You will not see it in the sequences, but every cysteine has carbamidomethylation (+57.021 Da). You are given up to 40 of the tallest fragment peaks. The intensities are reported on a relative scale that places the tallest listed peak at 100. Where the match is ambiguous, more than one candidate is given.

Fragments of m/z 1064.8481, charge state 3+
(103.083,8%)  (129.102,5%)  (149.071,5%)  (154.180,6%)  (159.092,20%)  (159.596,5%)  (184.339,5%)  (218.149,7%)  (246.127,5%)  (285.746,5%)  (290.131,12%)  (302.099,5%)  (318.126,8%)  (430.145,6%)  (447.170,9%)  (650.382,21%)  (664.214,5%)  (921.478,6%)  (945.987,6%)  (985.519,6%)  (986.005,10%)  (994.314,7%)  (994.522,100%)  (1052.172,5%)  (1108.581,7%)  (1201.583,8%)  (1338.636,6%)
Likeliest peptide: WMEACLGEDLPPTTELEEGLRN(+0.98)GVYLAK
Match probability: 85%
Mods: deamidation on N22
Formula: C140H218N34O47S2
Matched intensity: 73%
Assignments: 218.149 [y2 +AK]; 650.382 [y6]; 945.987 [y17(2+)]; 994.522 [y18(2+) +P]; 1108.581 [y20(2+) +DL]; 318.126 [b2 +WM]; 447.170 [b3 +E]; 129.102 [y1-H2O]; 985.519 [y18-H2O(2+)]; 986.005 [y18-NH3(2+)]; 290.131 [a2]; 302.099 [int(GED)]; 159.092 [immonium W]

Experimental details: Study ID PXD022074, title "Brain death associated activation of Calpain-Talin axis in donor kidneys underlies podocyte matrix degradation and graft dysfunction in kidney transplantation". Origin (species): Homo sapiens. Experimental condition: run type: fraction series; material: kidney cortex biopsy, pooled; fraction: gel slice 05. The proteins underwent trypsin digestion. The mass spectrometer used for acquisition was Q Exactive HF.